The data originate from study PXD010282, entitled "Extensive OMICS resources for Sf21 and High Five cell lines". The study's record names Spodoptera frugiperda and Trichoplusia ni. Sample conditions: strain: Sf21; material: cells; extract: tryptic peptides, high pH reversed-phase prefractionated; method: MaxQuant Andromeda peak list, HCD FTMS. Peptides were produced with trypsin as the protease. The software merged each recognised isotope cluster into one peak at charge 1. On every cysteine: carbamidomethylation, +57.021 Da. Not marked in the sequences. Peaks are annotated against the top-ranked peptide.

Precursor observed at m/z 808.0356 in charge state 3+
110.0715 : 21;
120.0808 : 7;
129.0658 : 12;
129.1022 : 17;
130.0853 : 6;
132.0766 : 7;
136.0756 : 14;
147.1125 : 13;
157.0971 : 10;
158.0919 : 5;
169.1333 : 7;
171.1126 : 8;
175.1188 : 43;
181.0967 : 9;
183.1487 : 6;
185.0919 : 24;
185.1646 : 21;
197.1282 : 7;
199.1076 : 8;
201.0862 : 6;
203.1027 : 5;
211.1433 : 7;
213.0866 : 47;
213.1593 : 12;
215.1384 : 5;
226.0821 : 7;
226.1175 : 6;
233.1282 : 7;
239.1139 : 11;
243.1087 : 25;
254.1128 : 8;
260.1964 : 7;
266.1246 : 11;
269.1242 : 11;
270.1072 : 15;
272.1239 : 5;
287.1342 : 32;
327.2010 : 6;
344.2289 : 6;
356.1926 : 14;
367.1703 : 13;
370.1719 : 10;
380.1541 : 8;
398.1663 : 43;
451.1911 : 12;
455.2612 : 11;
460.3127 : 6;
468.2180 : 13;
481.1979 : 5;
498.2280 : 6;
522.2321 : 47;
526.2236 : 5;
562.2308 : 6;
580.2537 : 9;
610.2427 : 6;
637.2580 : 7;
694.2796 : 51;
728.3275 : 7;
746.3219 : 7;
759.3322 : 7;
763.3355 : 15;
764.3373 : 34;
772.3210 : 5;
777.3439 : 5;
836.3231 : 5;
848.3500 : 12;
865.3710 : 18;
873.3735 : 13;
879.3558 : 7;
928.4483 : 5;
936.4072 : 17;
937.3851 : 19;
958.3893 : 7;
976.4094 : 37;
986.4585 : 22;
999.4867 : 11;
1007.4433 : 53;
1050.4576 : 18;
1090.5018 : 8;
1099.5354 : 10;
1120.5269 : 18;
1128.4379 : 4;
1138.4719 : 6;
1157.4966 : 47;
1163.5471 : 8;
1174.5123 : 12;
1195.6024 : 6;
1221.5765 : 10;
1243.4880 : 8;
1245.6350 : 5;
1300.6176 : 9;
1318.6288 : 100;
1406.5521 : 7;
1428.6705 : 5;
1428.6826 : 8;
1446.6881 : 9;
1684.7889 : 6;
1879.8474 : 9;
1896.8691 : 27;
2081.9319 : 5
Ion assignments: y1 at 175.12, y4 at 522.23, y5 at 637.26, y6 at 694.28, y8 at 936.41, y9 at 1007.44, y10 at 1120.53, y11 at 1221.58, y12 at 1318.63, y13 at 1446.69, y15 at 1684.79, y17 at 1896.87, y19 at 2081.93, b2 at 129.07, b3 at 226.12, b5 at 398.17, b6 at 526.22, b10 at 976.41, y1-NH3 at 158.09, y2-NH3 at 287.13, y12-H2O at 1300.62, y13-H2O at 1428.68, y17-NH3 at 1879.85, y22-NH3²⁺ at 1174.51, b5-H2O at 380.15, b10-H2O at 958.39, a5 at 370.17, a6 at 498.23, int. IG at 171.11, int. PT-H2O at 181.10, int. PD-CO at 185.09, int. TI-H2O at 197.13, int. PT at 199.11, int. AE at 201.09, int. PD at 213.09, int. TI at 215.14, int. TH at 239.11, int. HQ at 266.12, int. PDG at 270.11, int. THQ at 367.17, int. PDTH at 451.19, int. PDGQPD at 610.24, imm H at 110.07
Candidates:
1. GAPDGQPDTHQPTIAEIGDSMER	secure, 99%
Precursor mass error: -0.7 ppm; Share of listed intensity explained: 57%; Bonds covered: 16 of 22; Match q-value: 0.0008; Neutral mass: 2421.085 Da; Residues whose order the peaks leave open: G1-A2, P7-D8, T9-H10, E16-I17, S20-E22